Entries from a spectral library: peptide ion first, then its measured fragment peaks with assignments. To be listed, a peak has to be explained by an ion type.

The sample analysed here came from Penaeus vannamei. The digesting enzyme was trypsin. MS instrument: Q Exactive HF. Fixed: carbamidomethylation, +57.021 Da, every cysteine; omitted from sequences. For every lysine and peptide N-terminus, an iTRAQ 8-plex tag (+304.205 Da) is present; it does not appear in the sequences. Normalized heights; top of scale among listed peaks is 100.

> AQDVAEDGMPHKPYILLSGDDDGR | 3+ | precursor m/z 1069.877
BEGIN PEAKS
1455.688 (8) [b11]
1320.642 (90) [y12]
1223.585 (10) [y11]
1221.559 (25) [b9]
1090.526 (17) [b8]
1088.063 (23) [y17^2]
1064.200 (10) [prec-NH3^3]
1061.542 (13) [y10 M+1]
1060.537 (12) [y10]
1033.506 (33) [b7]
994.030 (31) [y15^2]
947.438 (15) [y9]
944.495 (30) [b12^2]
918.491 (11) [b6]
876.974 (14) [y13^2]
834.355 (14) [y8]
721.272 (12) [y7]
718.400 (20) [b4]
690.412 (100) [a4]
619.330 (48) [b3]
504.301 (15) [b2]
462.194 (30) [y4]
376.244 (47) [b1]
347.168 (39) [y3]
232.140 (99) [y2]
175.119 (32) [y1]
136.076 (19) [immonium Y]
110.072 (20) [immonium H]
END PEAKS
Match probability: 99%

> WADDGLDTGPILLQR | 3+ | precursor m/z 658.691
BEGIN PEAKS
1235.577 (9) [b9]
1217.565 (5) [b9-H2O]
1077.513 (24) [b7]
1012.580 (38) [y9]
994.561 (14) [y9-H2O]
962.484 (22) [b6]
934.491 (10) [a6]
897.553 (39) [y8]
849.401 (99) [b5]
796.503 (69) [y7]
792.381 (28) [b4]
739.482 (100) [y6]
677.354 (26) [b3]
642.429 (32) [y5]
562.326 (30) [b2]
529.345 (81) [y4]
512.320 (6) [y4-NH3]
491.290 (53) [b1]
463.293 (14) [a1]
440.276 (5) [y8-H2O^2]
416.261 (53) [y3]
401.164 (4) [int. DDGL]
370.244 (27) [y6^2]
359.118 (5) [int. ADDG]
324.226 (13) [int. PIL]
303.176 (22) [y2]
288.082 (9) [int. DDG]
268.165 (9) [int. GPI]
242.149 (7) [int. LQ]
231.061 (6) [int. DD]
229.117 (18) [int. LD]
227.175 (5) [int. IL]
217.081 (12) [int. DT]
211.144 (18) [int. PI]
199.181 (6) [int. IL-CO]
199.070 (15) [int. DT-H2O]
189.087 (9) [int. DT-CO]
187.071 (7) [int. AD]
183.149 (45) [int. PI-CO]
175.119 (45) [y1]
173.055 (5) [int. DG]
171.113 (5) [int. GL]
159.092 (21) [immonium W]
159.077 (4) [int. TG]
158.093 (4) [y1-NH3]
155.081 (20) [int. GP]
143.119 (6) [int. GL-CO]
127.086 (10) [int. GP-CO]
END PEAKS
Match probability: 99%